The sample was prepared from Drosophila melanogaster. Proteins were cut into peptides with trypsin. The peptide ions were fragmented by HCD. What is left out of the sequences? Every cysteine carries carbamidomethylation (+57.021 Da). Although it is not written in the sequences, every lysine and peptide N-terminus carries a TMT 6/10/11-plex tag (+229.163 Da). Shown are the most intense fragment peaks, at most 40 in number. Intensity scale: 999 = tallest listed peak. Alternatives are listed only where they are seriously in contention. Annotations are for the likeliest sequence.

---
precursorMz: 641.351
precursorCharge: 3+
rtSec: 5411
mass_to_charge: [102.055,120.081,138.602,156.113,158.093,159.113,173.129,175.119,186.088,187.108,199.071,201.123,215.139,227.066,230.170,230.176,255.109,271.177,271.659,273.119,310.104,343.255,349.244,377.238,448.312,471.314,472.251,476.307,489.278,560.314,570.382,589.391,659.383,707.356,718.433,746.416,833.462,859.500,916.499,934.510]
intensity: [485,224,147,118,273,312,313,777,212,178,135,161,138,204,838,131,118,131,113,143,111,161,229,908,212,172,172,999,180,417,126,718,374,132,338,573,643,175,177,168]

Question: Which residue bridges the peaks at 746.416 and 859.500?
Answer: A difference of 113.084 is observed; it matches leucine or isoleucine (L/I), residue mass 113.084.

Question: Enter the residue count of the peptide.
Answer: Its length is 15 residues.

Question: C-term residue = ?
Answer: Residue: arginine (R).

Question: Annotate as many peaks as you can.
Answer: {"imm(E)": 102.06, "imm(F)": 120.08, "y1-NH3": 158.09, "int SV-CO": 159.11, "int LS-CO": 173.13, "y1": 175.12, "int AN": 186.09, "int SV": 187.11, "int LS": 201.12, "tag ion": 230.17, "int ANS-H2O": 255.11, "y2-NH3": 271.18, "y5-H2O^2+": 271.66, "int ANS": 273.12, "a1": 349.24, "b1": 377.24, "a2": 448.31, "y4-NH3": 472.25, "b2": 476.31, "y4": 489.28, "y5": 560.31, "b3": 589.39, "y6": 659.38, "b4": 718.43, "y7": 746.42, "b5": 833.46, "y8": 859.50, "b6-H2O": 916.50, "b6": 934.51}

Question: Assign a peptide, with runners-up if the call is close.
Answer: FVLEDTELSVANSLR
Reliability: 0.99

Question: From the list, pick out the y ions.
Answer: y1, y4, y5, y6, y7 and y8.